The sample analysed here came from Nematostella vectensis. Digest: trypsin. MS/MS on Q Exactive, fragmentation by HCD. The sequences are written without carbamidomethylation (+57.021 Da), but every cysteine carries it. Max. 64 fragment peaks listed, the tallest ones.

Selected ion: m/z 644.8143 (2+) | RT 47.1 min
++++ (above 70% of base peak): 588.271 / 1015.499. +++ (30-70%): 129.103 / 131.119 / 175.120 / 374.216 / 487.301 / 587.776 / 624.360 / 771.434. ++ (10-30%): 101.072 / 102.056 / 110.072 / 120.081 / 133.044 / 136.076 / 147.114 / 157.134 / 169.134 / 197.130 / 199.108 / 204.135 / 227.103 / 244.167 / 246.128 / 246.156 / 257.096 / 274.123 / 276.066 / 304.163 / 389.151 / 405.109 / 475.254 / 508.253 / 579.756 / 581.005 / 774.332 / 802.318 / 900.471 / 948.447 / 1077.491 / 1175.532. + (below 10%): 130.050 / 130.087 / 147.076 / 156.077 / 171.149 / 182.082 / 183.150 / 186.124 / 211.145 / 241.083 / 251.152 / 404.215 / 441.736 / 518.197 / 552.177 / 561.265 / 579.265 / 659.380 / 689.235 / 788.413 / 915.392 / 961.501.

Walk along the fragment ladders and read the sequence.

The precursor at m/z 644.8143 with charge 2+ has a neutral mass of 1287.614 Da.

The y ions, taken from the C-terminus, build up from water plus a proton (19.018):
y1 175.120: +156.102 = R
y2 246.156: +71.036 = A
y3 374.216: +128.060 = Q
y4 487.301: +113.085 = L/I
y5 624.360: +137.059 = H
y6 771.434: +147.074 = F
y7 900.471: +129.037 = E
y8 1015.499: +115.028 = D
y9 1175.532: +160.033 = C(+57.02)
From: last y ion; to: whole peptide (MH+); difference: 113.09 = L/I

Reading from the N-terminal end, the b series starts at a proton (1.007):
b2 274.123: +273.116 = possibly C(+57.02) + L/I, or S + W
b3 389.151: +115.028 = D
b4 518.197: +129.046 = E
b6 802.318: +284.121 = possibly F + H

Peptide match ICDEFHIQAR; calc. mass 1287.603 Da. The mass differences alone cannot distinguish L from I.

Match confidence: 0.99
Fragment matches:
175.120  y1
246.156  y2
374.216  y3
487.301  y4
624.360  y5
771.434  y6
900.471  y7
1015.499  y8
508.253  y8++
1175.532  y9
588.271  y9++
274.123  b2
389.151  b3
518.197  b4
802.318  b6
441.736  y7-H2O++
579.265  y9-H2O++
579.756  y9-NH3++
246.128  a2
774.332  a6
251.152  internal HI
276.066  internal CD
405.109  internal CDE
552.177  internal CDEF
101.072  Imm-Q
102.056  Imm-E
110.072  Imm-H
120.081  Imm-F
133.044  Imm-C(cam)